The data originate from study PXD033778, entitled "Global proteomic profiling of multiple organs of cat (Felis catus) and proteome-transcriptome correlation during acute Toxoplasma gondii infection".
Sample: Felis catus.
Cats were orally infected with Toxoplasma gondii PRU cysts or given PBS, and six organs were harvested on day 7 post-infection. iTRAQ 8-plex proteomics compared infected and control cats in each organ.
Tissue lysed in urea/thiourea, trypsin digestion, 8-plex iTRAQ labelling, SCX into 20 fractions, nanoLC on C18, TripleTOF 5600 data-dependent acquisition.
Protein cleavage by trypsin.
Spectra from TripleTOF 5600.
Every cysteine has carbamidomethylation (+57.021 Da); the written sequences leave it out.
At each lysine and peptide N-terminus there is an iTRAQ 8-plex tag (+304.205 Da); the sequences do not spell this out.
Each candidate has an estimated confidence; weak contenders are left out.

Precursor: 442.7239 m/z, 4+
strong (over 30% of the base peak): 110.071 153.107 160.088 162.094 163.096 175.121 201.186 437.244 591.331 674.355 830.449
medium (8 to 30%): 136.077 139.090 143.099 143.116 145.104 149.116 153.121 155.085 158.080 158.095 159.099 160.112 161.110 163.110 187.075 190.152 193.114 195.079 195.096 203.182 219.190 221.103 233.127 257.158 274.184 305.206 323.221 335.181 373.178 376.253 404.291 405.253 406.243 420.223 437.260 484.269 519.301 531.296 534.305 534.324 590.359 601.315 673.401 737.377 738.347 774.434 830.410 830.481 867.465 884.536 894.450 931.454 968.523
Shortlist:
1. VDAM[+15.9949]HGVM[+15.9949]GPYVR - confident, 99%
Precursor error: -4.8 ppm; Bond coverage: 10 of 12; Protein: Phosphoglucomutase 5 (PGM5, A0ABI7ZEQ0); Organism: Felis catus; Measured neutral mass: 1766.866 Da; Order taken from the database: V1-D2, A3-M4
Peak labels:
mz,ion
110.07,immonium H
136.08,immonium Y
158.10,y1-NH3
175.12,y1
257.16,y2-NH3
274.18,y2
420.22,y3-NH3
437.24,y3
519.30,b2
534.31,y4
591.33,y5
674.36,y6-CH4SO
737.38,b4
738.35,y6
830.45,y8-CH4SO
894.45,y8
931.45,b6